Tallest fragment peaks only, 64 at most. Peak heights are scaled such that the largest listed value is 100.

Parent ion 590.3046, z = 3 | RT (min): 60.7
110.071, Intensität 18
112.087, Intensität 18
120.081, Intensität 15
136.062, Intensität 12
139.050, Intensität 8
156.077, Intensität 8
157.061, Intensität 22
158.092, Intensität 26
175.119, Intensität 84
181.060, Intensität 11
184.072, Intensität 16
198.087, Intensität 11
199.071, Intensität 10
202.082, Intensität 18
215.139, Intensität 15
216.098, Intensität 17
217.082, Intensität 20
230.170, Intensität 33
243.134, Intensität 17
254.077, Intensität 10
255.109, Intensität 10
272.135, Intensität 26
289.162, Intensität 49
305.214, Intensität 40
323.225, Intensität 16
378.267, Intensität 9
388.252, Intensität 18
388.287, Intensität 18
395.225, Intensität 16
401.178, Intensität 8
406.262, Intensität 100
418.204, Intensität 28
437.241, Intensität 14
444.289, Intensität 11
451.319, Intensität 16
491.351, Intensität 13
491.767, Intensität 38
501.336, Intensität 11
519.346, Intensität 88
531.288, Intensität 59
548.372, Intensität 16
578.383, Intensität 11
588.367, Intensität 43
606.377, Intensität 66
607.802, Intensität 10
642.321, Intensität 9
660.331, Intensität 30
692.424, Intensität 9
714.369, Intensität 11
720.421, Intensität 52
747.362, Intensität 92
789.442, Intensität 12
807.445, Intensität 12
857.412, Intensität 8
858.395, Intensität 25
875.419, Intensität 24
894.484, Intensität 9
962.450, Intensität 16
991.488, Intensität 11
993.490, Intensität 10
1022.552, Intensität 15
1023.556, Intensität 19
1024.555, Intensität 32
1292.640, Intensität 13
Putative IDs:
* [+304.2071]-TLSNSSQSELENR (confidence 99%)
PTMs: a TMTpro tag on the N-terminus | Mass error: -0.2 ppm | Explained intensity: 73% | Protein match: Golgin subfamily A member 5 (GOLGA5, Q8TBA6) | Measured neutral mass: 1767.892 Da
Peak annotations:
406.262 → b1
747.362 → y6
519.346 → b2
175.119 → y1
606.377 → b3
531.288 → y4
720.421 → b4
289.162 → y2
588.367 → b3-18
305.214 → tag ion
660.331 → y5
418.204 → y3
158.092 → y1-17
272.135 → y2-17
858.395 → y7-17
875.419 → y7
217.082 → SE internal
202.082 → SN internal
112.087 → R-17 immonium
216.098 → SQ internal
243.134 → EL internal
962.450 → y8
184.072 → SN-18 internal
215.139 → EL-28 internal
1022.552 → b7
491.351 → a2
807.445 → b5
789.442 → b5-18
578.383 → a3
198.087 → SQ-18 internal
501.336 → b2-18
199.071 → SE-18 internal
378.267 → a1
894.484 → b6
692.424 → a4
642.321 → y5-18
857.412 → y7-18
401.178 → y3-17

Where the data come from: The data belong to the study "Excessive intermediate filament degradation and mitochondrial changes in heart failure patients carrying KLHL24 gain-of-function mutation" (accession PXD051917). Biological source: Homo sapiens. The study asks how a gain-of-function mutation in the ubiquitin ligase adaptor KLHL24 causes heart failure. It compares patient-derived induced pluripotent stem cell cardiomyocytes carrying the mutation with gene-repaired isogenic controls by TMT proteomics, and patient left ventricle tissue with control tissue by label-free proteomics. Digestion of the proteins employed trypsin. Tandem mass spectra were obtained on Orbitrap Exploris 480 by means of HCD fragmentation.